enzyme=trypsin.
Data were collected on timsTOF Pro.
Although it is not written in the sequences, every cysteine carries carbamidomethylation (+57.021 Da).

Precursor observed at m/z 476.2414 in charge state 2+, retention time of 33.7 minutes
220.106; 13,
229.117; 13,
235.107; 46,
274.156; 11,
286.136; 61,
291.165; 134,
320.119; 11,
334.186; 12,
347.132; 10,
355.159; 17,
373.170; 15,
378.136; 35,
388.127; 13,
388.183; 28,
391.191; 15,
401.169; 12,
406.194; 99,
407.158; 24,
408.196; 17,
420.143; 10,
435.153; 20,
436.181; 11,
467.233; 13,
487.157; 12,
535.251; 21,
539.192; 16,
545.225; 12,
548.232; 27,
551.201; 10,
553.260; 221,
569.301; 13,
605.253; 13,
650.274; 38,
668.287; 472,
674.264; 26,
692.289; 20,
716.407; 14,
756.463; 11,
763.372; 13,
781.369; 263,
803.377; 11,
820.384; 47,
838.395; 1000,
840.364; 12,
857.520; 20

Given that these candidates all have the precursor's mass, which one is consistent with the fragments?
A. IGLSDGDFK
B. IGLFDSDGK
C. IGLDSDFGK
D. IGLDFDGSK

Choose D, IGLDFDGSK. Looking at matched b and y ions, we get 4 for A, 5 for B, 5 for C and 7 for D.

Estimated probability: 99%
Annotated peaks:
* 291.165 = y3
* 406.194 = y4
* 553.260 = y5
* 668.287 = y6
* 781.369 = y7
* 391.191 = y7 2+
* 838.395 = y8
* 388.183 = y4-H2O
* 535.251 = y5-H2O
* 650.274 = y6-H2O
* 820.384 = y8-H2O
* 467.233 = parent-H2O 2+
* 229.117 = int. LD
* 407.158 = int. FDGS
* 435.153 = int. DFDG